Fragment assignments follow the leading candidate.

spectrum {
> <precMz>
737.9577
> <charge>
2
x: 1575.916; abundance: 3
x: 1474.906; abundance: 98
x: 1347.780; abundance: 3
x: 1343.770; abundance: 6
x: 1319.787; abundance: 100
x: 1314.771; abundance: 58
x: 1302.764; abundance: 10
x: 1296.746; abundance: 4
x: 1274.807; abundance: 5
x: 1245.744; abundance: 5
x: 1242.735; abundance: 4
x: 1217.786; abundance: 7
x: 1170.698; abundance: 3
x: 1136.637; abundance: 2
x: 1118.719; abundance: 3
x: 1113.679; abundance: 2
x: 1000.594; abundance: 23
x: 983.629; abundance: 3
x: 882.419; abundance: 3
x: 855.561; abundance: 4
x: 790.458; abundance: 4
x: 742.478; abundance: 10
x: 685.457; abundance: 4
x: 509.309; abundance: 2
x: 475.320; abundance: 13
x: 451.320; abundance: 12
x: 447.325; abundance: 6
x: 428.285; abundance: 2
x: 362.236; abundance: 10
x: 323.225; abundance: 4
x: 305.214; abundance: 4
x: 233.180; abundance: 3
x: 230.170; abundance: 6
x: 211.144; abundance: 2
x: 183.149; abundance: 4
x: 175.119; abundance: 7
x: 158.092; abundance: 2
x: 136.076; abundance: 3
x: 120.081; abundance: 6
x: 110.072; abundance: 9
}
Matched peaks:
ion	m/z
y1+ +R	175.119
y7+	790.458
y9+ +PI	1000.594
y10+ +L	1113.679
b1+ +[+304.2071]-G	362.236
b2+ +L	475.320
b4+ +PI	685.457
b5+ +G	742.478
b6+ +L	855.561
b7+ +Q	983.629
y1-NH3+	158.092
a2+	447.325
p+	1474.906
internal-PIGLQ	509.309
immonium F	120.081
whole tag	305.214
Proposed sequence: [+304.2071]-GLPIGLQFIGR (confidence 99%)
Elemental formula: C63[13C]7H116N16[15N]2O16
Intensity explained: 43%
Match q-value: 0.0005
Order taken from the database: P3-I4, F8-G10

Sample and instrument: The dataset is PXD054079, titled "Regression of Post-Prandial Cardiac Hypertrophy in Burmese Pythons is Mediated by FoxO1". Species: Python bivittatus. Sample conditions: material: heart ventricle tissue; mixed: pooled feeding timepoints (TMT multiplex). The peptides result from digestion with trypsin. The instrument used was Q Exactive HF-X. The software merged each recognised isotope cluster into one peak at charge 1.